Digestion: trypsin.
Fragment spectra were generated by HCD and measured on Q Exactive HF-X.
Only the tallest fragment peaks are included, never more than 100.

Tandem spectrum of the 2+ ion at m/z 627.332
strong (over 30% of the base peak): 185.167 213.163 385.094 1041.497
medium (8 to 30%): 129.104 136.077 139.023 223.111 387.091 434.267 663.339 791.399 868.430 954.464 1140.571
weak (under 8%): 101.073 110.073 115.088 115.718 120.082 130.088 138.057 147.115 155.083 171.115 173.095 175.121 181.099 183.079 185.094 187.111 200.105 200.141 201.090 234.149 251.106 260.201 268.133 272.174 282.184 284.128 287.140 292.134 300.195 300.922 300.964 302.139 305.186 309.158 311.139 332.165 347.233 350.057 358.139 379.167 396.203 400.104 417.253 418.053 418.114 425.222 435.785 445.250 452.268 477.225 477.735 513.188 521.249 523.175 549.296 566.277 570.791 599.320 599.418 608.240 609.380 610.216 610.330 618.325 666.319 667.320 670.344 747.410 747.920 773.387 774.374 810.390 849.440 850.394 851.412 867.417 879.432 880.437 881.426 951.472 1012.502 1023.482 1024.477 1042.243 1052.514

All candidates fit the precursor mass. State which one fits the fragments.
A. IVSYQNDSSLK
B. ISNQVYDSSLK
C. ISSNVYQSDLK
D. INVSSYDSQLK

Choice A, IVSYQNDSSLK.

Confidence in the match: confident
Peak annotations: {"y1": 147.115, "y2": 260.201, "y3": 347.233, "y4": 434.267, "y5": 549.296, "y6": 663.339, "y7": 791.399, "y7(2+)": 396.203, "y8": 954.464, "y8(2+)": 477.735, "y9": 1041.497, "y9(2+)": 521.249, "y10": 1140.571, "y10(2+)": 570.791, "b2": 213.163, "b3": 300.195, "y1-18": 129.104, "y1-17": 130.088, "y7-18": 773.387, "y7-17": 774.374, "y9-18": 1023.482, "y9-17": 1024.477, "b3-18": 282.184, "b4-18": 445.250, "a2": 185.167, "precursor-18(2+)": 618.325, "internal VS": 187.111, "internal SY-28": 223.111, "internal SY": 251.106, "internal YQ": 292.134, "internal QND": 358.139, "internal SYQ": 379.167, "Q immonium": 101.073, "Y immonium": 136.077}